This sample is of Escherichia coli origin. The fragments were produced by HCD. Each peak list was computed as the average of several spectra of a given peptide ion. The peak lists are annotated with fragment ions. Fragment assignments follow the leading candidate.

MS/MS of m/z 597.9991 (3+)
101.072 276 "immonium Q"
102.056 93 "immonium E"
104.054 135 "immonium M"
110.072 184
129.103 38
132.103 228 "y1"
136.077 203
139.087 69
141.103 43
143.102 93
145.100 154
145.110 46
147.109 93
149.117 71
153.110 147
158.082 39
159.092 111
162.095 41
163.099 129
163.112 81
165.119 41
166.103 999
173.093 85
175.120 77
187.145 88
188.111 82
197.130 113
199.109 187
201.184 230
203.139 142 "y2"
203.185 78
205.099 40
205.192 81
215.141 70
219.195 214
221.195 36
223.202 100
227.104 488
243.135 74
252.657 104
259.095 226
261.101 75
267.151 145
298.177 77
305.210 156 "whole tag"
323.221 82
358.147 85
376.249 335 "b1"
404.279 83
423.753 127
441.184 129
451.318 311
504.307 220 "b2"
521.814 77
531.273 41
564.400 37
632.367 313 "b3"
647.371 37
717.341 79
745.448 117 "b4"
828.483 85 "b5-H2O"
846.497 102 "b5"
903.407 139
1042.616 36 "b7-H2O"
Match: (+304.21)-AQQLTLTAPEMTAL
Est. probability: 0.99
Modified residues: an iTRAQ 8-plex tag on the N-terminus
Chemical formula: C71[13C]7H134N19[15N]O25S
Calculated monoisotopic mass: 1790.9755 Da
Explained intensity: 26%
Protein: Catalase-peroxidase (katG, P13029)
Location: 599-612
Organism: Escherichia coli
Residues the ladder does not order: L6-T12